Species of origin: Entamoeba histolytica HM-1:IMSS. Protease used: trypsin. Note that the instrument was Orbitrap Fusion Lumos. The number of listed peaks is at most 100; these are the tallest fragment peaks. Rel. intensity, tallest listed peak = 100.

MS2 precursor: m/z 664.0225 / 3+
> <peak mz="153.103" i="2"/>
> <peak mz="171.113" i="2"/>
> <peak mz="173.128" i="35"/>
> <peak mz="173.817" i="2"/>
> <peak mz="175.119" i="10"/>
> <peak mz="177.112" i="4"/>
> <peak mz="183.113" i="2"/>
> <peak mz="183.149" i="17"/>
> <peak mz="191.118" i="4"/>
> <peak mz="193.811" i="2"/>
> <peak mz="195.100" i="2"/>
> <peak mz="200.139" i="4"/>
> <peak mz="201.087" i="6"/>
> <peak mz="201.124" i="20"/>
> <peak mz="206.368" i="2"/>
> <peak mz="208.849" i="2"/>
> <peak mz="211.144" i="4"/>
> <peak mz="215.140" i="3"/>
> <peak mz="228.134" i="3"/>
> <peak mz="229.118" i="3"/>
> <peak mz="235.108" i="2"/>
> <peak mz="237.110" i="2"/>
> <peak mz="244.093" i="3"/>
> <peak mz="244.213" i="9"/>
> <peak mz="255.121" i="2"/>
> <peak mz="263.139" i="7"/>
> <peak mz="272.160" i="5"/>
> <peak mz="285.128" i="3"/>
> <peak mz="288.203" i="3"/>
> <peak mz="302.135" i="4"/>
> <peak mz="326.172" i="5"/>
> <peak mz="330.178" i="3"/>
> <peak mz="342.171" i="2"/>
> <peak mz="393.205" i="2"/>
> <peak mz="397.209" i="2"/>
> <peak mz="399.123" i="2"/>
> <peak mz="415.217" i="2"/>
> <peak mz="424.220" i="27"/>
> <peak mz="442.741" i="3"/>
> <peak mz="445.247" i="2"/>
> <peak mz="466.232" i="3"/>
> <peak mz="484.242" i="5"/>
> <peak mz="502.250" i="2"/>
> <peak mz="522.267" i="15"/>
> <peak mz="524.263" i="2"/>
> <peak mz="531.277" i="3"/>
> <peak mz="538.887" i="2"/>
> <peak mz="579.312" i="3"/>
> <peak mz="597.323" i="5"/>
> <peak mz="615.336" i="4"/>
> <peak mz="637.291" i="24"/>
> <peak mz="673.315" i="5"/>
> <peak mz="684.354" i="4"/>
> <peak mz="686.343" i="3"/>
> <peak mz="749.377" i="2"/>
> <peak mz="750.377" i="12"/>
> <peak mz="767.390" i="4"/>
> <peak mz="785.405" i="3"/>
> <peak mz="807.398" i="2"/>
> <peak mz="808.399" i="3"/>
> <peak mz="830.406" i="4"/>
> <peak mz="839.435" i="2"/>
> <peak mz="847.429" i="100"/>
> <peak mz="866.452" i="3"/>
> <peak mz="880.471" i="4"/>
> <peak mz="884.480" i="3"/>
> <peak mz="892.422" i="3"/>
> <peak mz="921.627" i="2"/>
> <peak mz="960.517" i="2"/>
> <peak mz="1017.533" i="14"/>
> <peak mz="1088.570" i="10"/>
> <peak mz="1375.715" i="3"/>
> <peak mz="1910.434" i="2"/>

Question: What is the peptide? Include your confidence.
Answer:
* SIAETISTVAGIPIDFAER (prob. 0.99)

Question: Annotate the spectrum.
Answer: 171.113 (internal-VA) | 173.128 (a2) | 175.119 (y1) | 183.113 (b2-H2O) | 183.149 (internal-IP-CO) | 201.087 (internal-AE) | 201.124 (b2) | 211.144 (internal-IP) | 215.140 (internal-TI) | 228.134 (internal-VAG) | 229.118 (internal-ID) | 272.160 (b3) | 302.135 (internal-AET) | 326.172 (internal-PID) | 415.217 (y7-H2O 2+) | 424.220 (y7 2+) | 484.242 (b5-H2O) | 502.250 (b5) | 522.267 (y4) | 597.323 (b6-H2O) | 615.336 (b6) | 637.291 (y5) | 673.315 (internal-PIDFAE) | 684.354 (b7-H2O) | 750.377 (y6) | 785.405 (b8-H2O) | 830.406 (y7-NH3) | 847.429 (y7) | 884.480 (b9-H2O) | 960.517 (y8) | 1017.533 (y9) | 1088.570 (y10) | 1375.715 (y13)

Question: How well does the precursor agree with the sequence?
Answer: Calculated m/z 664.0212 implies an error of +1.9 ppm.